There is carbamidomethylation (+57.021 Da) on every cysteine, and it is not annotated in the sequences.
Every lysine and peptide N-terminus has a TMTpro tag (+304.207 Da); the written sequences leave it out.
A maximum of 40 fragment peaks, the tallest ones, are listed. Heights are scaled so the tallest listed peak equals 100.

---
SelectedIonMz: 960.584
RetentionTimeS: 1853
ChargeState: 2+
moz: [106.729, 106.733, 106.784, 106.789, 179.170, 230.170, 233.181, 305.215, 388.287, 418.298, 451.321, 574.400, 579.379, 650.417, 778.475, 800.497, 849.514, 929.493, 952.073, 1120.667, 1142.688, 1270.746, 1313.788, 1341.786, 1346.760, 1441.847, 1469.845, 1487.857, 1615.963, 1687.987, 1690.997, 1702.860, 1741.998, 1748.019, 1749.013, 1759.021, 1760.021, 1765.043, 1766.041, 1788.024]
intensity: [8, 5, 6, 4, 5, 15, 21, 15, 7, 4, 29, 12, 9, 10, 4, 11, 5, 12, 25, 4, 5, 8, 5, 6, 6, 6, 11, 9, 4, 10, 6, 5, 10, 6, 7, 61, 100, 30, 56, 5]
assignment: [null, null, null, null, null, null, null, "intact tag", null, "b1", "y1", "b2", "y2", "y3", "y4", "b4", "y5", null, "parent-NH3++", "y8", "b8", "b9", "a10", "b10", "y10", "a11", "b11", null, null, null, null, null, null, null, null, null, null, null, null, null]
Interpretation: LRPESALAQAQK
Assignment confidence: 99%
Modifications: only the fixed ones; Elemental formula: C72[13C]14H148N20[15N]4O24; Theoretical neutral mass: 1919.1449 Da; Protein: Mitochondrial import receptor subunit TOM70 (TOMM70, O94826)

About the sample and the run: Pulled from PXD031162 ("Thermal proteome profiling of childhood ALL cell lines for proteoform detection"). Species sampled: Homo sapiens. Cells heated 3 min at 8 temperatures (41–63 °C), freeze-thaw lysis, soluble fraction digested with Lys-C/trypsin, TMTpro 16-plex labeled (two cell lines per set), HiRIEF fractionation (pI 3-10), nanoLC C18 on Q Exactive HF, DDA top5 HCD. Conditions of this sample: material: cells; health: childhood B cell precursor acute lymphoblastic leukemia; extract: soluble protein after heat treatment; fraction: 56. The proteins underwent trypsin digestion. The mass spectrometer used was Q Exactive HF, with HCD as the fragmentation method.